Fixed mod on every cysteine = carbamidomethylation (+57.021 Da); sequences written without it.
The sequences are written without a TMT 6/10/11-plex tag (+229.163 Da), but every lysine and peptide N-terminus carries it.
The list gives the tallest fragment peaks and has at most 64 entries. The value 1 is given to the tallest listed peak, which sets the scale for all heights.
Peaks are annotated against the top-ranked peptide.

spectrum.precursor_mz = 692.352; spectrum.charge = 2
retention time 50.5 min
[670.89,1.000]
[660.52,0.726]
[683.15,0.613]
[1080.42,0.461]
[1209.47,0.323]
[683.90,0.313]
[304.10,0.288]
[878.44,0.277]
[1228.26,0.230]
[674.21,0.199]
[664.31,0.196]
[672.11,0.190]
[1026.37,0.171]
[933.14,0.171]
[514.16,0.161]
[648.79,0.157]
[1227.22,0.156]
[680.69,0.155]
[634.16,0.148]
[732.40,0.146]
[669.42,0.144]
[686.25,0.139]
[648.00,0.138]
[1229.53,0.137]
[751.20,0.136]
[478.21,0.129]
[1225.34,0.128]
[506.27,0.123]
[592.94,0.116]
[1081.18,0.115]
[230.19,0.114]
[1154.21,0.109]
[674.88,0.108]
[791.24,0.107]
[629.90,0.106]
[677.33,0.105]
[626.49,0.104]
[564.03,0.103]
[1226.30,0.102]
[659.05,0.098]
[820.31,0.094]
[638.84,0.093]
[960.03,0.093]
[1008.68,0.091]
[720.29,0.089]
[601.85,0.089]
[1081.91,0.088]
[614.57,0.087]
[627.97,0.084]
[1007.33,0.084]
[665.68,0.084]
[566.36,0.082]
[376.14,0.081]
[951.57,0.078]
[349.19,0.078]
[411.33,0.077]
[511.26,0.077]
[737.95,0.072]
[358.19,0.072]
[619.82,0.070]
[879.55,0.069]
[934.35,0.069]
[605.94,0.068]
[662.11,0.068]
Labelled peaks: {"y(2)": 304.10, "y(6)": 720.29, "y(7)": 791.24, "y(8)": 878.44, "y(9)": 1007.33, "b(2)": 506.27, "b(4)": 664.31, "b(5)": 751.20, "b(7)": 951.57, "b(8)": 1080.42, "b(9)": 1209.47, "b(6)-H2O": 820.31, "a(1)": 349.19, "a(2)": 478.21, "precursor-H2O 2+": 683.15, "y(8) isotope": 879.55}
Proposed peptide: FESASSIEER (confidence 99%)
Bonds covered: 8 of 9; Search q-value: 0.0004; Species: Mus musculus

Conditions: The study's record names Homo sapiens and Mus musculus. The study asks how loss or mutation of the proteasome shuttle UBQLN2, linked to familial ALS/FTD, changes the proteome of mouse neural tissue. This dataset is one TMT10-plex of hippocampus from Ubqln2 knockout and wild-type littermate male mice. It was split into 12 high-pH reversed-phase fractions, each analysed by SPS-MS3. The protein sample was treated with trypsin for digestion. Fragmentation | CID. Fragment masses are of low resolution, good to about 0.5 m/z.